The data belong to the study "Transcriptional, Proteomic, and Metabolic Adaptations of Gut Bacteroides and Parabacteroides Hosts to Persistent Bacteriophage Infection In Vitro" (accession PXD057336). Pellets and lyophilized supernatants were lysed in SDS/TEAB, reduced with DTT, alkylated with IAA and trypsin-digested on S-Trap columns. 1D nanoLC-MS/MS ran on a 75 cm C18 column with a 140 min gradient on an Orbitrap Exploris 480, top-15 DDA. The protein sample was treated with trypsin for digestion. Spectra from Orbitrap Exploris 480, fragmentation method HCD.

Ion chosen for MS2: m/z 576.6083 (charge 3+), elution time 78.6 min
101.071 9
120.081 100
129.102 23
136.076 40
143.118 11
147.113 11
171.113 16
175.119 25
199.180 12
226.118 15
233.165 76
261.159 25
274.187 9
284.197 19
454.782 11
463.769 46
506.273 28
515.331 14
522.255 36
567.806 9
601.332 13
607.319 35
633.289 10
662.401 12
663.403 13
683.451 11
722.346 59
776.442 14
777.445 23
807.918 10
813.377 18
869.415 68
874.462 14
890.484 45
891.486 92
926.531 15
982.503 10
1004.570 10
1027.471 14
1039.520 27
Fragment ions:
y1+ 147.11
y4+ 522.26
y6+ 813.38
y8+ 1027.47
y1-H2O+ 129.10
y5-NH3+ 633.29
immonium Q 101.07
immonium Y 136.08
Call: SDANSLIDVYQPYDK
Probability: 90%
Modified residues: none
Precursor mass error: -1.1 ppm
Explained intensity: 15%
Measured neutral mass: 1726.803 Da
Further peaks fit a co-eluting peptide: FLNNFQLVR (2+), giving y1+ 175.12, b2+ 261.16, y2+ 274.19, y4+ 515.33, y5+ 662.40, y6+ 776.44, y7+ 890.48